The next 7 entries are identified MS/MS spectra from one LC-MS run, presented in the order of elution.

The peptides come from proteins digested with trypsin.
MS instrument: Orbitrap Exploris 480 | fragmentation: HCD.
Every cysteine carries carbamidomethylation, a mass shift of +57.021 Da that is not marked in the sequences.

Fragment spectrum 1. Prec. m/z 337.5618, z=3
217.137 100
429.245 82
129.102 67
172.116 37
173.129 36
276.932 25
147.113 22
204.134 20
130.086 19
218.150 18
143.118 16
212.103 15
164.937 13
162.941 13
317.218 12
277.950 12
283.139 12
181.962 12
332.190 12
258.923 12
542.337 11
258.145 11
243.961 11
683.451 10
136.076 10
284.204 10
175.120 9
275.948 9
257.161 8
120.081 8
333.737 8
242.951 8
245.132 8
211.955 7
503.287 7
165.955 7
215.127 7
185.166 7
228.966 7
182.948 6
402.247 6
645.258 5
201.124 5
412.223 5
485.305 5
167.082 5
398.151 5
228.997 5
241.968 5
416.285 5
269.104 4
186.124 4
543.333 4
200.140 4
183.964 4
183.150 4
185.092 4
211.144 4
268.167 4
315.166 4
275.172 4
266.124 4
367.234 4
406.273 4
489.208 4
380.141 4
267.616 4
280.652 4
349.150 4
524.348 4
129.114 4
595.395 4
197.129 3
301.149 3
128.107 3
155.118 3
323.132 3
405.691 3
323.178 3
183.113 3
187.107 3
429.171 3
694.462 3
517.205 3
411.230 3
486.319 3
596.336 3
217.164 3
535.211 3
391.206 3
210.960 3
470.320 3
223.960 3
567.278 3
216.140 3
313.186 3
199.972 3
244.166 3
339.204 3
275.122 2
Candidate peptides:
  AKKPGLVIGK, 0.90
Molecular formula: C47H87N13O11
Precursor error: -1.2 ppm
Precursor neutral mass: 1009.664 Da
Ion assignments: {"129.102": "y1-H2O", "130.086": "y1-NH3", "147.113": "y1", "183.113": "b2-NH3", "186.124": "y2-H2O", "187.107": "y2-NH3", "200.140": "b2", "204.134": "y2", "317.218": "y3", "406.273": "y8++", "416.285": "y4", "470.320": "y9++", "595.395": "b6", "683.451": "y7", "694.462": "b7"}

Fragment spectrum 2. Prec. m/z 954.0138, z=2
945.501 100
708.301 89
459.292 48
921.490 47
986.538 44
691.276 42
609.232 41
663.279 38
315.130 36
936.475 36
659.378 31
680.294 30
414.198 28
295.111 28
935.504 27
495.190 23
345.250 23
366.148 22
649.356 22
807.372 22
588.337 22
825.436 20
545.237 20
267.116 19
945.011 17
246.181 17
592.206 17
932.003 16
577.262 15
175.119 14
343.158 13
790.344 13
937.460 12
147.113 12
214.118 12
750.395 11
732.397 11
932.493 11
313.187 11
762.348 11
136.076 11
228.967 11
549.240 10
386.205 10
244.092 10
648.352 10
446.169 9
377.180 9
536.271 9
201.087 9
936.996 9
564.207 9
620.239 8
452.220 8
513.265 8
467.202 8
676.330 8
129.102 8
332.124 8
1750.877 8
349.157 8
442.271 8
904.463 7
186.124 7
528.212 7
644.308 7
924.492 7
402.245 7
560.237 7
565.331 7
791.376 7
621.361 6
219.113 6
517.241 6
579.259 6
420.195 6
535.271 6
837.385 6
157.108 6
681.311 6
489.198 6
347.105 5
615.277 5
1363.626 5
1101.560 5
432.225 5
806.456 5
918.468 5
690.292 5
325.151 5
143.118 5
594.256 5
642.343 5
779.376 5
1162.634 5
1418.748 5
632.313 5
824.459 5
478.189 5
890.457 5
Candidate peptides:
  RTGHQILDIQQQGGVTR, 0.90
Molecular formula: C79H135N29O26
Precursor error: -0.1 ppm
Precursor neutral mass: 1906.013 Da
Ion assignments: {"157.108": "y1-H2O", "175.119": "y1", "806.456": "b7", "825.436": "y15++", "904.463": "b8-NH3", "921.490": "b8", "945.011": "prec-H2O++", "945.501": "prec-NH3++", "986.538": "y9", "1101.560": "y10", "1162.634": "b10", "1418.748": "b12"}

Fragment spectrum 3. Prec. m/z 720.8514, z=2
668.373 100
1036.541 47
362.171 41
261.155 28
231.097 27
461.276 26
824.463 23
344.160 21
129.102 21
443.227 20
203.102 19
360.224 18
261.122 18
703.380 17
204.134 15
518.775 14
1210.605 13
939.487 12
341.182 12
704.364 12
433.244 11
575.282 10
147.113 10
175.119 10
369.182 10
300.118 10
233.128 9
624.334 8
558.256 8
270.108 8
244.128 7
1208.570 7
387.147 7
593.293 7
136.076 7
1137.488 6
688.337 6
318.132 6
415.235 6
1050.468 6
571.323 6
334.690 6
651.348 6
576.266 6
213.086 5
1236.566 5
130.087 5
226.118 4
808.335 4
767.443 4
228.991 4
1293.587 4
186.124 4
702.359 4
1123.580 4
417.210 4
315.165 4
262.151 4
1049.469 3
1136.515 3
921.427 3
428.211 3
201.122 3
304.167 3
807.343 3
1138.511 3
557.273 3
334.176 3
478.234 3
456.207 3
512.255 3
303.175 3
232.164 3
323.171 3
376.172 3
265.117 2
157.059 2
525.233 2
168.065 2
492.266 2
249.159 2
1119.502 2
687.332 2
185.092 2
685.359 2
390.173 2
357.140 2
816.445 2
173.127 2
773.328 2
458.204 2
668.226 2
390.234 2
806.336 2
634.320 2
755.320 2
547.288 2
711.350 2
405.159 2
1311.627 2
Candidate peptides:
  TESSPDGVPPAVER, 0.99
Molecular formula: C60H97N17O24
Precursor error: -0.7 ppm
Precursor neutral mass: 1439.688 Da
Ion assignments: {"175.119": "y1", "203.102": "a2", "213.086": "b2-H2O", "231.097": "b2", "270.108": "int. PDG", "300.118": "b3-H2O", "304.167": "y2", "318.132": "b3", "357.140": "int. SPDG", "387.147": "b4-H2O", "405.159": "b4", "518.775": "y10++", "571.323": "y5", "651.348": "y6-NH3", "668.373": "y6", "755.320": "b8-H2O", "767.443": "y7", "773.328": "b8", "824.463": "y8", "939.487": "y9", "1036.541": "y10", "1123.580": "y11", "1210.605": "y12"}

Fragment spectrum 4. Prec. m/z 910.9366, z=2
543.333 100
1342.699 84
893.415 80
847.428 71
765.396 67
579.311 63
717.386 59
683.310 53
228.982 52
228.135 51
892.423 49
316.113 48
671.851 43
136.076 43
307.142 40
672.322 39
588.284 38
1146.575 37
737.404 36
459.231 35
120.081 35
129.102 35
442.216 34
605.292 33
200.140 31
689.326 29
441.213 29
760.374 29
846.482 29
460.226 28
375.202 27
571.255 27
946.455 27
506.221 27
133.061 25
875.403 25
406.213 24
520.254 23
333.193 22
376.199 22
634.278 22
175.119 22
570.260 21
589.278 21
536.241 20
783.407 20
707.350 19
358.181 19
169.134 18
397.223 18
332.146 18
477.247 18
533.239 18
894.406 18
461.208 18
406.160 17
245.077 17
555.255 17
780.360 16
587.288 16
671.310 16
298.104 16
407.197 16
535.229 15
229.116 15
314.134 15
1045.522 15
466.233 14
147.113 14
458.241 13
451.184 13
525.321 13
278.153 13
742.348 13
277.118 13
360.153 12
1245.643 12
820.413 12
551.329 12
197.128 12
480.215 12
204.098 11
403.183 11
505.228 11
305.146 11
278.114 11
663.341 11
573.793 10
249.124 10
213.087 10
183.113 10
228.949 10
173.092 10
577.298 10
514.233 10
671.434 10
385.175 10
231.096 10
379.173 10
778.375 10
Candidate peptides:
  EDAYPVTVNDPDTTKR, 0.99
Molecular formula: C77H121N21O30
Precursor error: -0.1 ppm
Precursor neutral mass: 1819.859 Da
Ion assignments: {"136.076": "imm. Y", "175.119": "y1", "245.077": "b2", "298.104": "b3-H2O", "316.113": "b3", "573.793": "y10++", "663.341": "y12-NH3++", "671.851": "y12++", "717.386": "y6", "875.403": "b8", "946.455": "y8", "1045.522": "y9", "1146.575": "y10", "1245.643": "y11", "1342.699": "y12"}

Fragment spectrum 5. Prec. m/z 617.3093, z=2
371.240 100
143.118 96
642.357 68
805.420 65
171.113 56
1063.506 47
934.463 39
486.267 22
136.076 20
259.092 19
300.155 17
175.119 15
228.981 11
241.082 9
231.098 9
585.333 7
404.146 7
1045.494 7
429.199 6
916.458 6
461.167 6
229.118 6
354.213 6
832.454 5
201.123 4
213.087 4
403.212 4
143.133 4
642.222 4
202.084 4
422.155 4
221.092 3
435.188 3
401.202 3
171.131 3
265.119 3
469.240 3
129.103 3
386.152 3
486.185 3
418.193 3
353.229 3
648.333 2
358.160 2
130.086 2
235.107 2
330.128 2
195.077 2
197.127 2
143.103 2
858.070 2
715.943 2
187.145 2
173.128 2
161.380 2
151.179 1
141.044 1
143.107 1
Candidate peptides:
  AVEEYGVDPVR, 0.99
Molecular formula: C54H84N14O19
Precursor error: +0.3 ppm
Precursor neutral mass: 1232.604 Da
Ion assignments: {"136.076": "imm. Y", "143.118": "a2", "171.113": "b2", "175.119": "y1", "197.127": "int. PV", "201.123": "int. VE-CO", "213.087": "int. DP", "221.092": "int. YG", "229.118": "int. VE", "231.098": "int. EE-CO", "241.082": "int. EE-H2O", "259.092": "int. EE", "300.155": "b3", "353.229": "y3-H2O", "354.213": "y3-NH3", "358.160": "int. VEE", "371.240": "y3", "401.202": "a4", "403.212": "y7++", "404.146": "int. EEY-H2O", "422.155": "int. EEY", "429.199": "b4", "435.188": "int. YGVD", "469.240": "y4-NH3", "486.267": "y4", "585.333": "y5", "642.357": "y6", "805.420": "y7", "916.458": "y8-H2O", "934.463": "y8", "1045.494": "y9-H2O", "1063.506": "y9"}

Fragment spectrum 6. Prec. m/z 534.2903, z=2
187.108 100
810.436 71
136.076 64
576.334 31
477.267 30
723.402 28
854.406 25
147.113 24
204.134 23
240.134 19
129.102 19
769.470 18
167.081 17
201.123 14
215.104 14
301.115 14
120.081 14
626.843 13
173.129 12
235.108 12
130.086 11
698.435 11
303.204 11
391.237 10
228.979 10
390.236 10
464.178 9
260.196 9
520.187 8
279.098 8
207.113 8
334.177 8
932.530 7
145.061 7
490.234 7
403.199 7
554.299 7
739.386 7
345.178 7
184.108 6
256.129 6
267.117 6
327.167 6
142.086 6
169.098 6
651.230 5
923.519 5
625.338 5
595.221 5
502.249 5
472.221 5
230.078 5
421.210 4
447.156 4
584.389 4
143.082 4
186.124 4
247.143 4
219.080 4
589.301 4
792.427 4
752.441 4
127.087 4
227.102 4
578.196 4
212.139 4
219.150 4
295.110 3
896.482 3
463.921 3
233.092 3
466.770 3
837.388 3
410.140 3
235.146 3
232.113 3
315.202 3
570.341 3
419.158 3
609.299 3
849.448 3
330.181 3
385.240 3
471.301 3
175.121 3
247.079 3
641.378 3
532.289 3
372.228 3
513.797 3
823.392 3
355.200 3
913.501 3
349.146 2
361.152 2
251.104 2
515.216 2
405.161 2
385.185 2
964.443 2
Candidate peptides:
  GSISFVSSVGK, 0.99
Molecular formula: C47H78N12O16
Precursor error: +0.2 ppm
Precursor neutral mass: 1066.566 Da
Ion assignments: {"120.081": "imm. F", "129.102": "y1-H2O", "130.086": "y1-NH3", "145.061": "b2", "147.113": "y1", "173.129": "int. SI-CO", "186.124": "y2-H2O", "187.108": "y2-NH3", "201.123": "int. SI", "204.134": "y2", "207.113": "int. SF-CO", "219.150": "int. FV-CO", "235.108": "int. SF", "240.134": "b3-H2O", "247.143": "int. FV", "303.204": "y3", "327.167": "b4-H2O", "334.177": "int. SFV", "345.178": "b4", "372.228": "y4-H2O", "390.236": "y4", "421.210": "int. SFVS", "477.267": "y5", "576.334": "y6", "723.402": "y7", "792.427": "y8-H2O", "810.436": "y8", "923.519": "y9"}

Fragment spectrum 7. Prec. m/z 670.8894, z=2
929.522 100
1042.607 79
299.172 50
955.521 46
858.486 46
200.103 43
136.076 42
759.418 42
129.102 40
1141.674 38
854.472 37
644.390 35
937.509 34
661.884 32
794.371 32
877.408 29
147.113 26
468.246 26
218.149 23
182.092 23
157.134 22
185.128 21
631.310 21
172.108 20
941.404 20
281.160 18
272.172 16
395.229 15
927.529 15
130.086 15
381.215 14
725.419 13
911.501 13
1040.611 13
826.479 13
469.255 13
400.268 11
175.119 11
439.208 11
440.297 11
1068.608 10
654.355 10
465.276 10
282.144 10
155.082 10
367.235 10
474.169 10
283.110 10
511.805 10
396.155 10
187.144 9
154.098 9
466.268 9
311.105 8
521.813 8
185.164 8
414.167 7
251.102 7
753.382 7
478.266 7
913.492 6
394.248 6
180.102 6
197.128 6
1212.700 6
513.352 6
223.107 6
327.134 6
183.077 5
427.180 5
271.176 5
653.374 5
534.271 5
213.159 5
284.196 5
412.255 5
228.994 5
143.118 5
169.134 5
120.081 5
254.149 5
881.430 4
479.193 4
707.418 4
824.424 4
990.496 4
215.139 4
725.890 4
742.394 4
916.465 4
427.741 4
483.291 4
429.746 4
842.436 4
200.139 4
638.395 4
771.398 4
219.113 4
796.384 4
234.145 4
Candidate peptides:
  QAVIAVDMIKPR, 0.99
Molecular formula: C59H105N17O16S
Precursor error: -0.3 ppm
Precursor neutral mass: 1339.764 Da
Ion assignments: {"157.134": "int. IA-CO", "172.108": "a2", "175.119": "y1", "182.092": "b2-H2O", "183.077": "b2-NH3", "185.128": "int. IA", "185.164": "int. VI-CO", "200.103": "b2", "213.159": "int. VI", "271.176": "a3", "272.172": "y2", "281.160": "b3-H2O", "282.144": "b3-NH3", "284.196": "int. AVI", "299.172": "b3", "394.248": "b4-H2O", "395.229": "b4-NH3", "400.268": "y3", "412.255": "b4", "429.746": "y7++", "465.276": "b5-H2O", "466.268": "b5-NH3", "483.291": "b5", "513.352": "y4", "521.813": "y9++", "644.390": "y5", "661.884": "prec-H2O++", "742.394": "y6-NH3", "759.418": "y6", "858.486": "y7", "929.522": "y8", "1042.607": "y9", "1141.674": "y10", "1212.700": "y11"}